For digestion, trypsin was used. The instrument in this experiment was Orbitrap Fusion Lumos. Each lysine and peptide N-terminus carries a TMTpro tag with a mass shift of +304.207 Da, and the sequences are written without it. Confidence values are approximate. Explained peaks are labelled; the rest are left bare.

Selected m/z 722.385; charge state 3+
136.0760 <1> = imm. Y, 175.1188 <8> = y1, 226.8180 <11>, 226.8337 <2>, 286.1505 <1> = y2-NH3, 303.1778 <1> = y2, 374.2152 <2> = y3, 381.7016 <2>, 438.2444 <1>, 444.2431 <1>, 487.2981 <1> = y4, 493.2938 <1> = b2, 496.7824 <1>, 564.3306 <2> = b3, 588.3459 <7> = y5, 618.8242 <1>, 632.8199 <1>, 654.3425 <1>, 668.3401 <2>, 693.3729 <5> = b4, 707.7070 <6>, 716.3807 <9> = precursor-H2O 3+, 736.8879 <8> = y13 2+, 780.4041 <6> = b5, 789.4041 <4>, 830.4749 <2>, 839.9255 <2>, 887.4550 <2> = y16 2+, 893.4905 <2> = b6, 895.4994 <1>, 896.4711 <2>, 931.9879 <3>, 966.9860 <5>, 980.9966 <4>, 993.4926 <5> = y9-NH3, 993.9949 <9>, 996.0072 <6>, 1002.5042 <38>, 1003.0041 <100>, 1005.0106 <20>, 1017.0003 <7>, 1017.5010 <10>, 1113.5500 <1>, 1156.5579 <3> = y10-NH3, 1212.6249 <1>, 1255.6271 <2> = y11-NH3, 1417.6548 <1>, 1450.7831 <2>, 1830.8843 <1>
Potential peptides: {"STAESIVYSALETLAQR with a sodium ion in place of a proton (+21.982 Da); the site is not settled": "90%"}
Measured neutral mass: 2164.133 Da